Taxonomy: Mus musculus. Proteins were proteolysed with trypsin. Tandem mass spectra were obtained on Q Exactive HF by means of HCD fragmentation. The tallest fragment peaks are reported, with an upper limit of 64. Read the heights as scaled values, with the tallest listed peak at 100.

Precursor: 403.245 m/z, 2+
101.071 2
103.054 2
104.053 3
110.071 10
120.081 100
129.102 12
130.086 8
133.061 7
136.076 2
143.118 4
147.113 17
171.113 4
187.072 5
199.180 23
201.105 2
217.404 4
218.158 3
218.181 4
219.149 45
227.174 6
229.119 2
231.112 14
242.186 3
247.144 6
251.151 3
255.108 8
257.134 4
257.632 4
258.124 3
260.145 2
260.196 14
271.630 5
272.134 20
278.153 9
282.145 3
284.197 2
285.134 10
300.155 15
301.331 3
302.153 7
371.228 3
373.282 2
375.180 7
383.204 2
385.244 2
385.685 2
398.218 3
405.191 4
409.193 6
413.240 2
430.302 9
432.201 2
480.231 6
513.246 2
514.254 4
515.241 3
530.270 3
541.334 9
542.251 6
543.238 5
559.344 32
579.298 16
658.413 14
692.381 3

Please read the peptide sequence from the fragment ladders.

With m/z 403.245 and charge 2+, the precursor has a neutral mass of 804.475 Da.

y series, read from the C-terminus, beginning at water plus a proton (19.018):
y1 147.113: +128.095 = K
y2 260.196: +113.083 = L/I
y3 373.282: +113.086 = L/I
y4 430.302: +57.020 = G
y5 559.344: +129.042 = E
y6 658.413: +99.069 = V
Intact peptide (MH+) less the final y ion: 147.07 = F

The match is the peptide FVEGLLK. Its calculated mass is 804.475 Da. The mass differences alone cannot distinguish L from I.

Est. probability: 99%
Identified fragments: 120.081 is imm(F), 129.102 is y1-H2O, 130.086 is y1-NH3, 143.118 is internal GL-CO, 147.113 is y1, 171.113 is internal GL, 187.072 is internal EG, 199.180 is internal LL-CO, 219.149 is a2, 227.174 is internal LL, 229.119 is internal VE, 242.186 is y2-H2O, 247.144 is b2, 260.196 is y2, 282.145 is internal EGL-H2O, 284.197 is internal GLL, 300.155 is internal EGL, 373.282 is y3, 413.240 is internal EGLL, 430.302 is y4, 541.334 is y5-H2O, 559.344 is y5, 658.413 is y6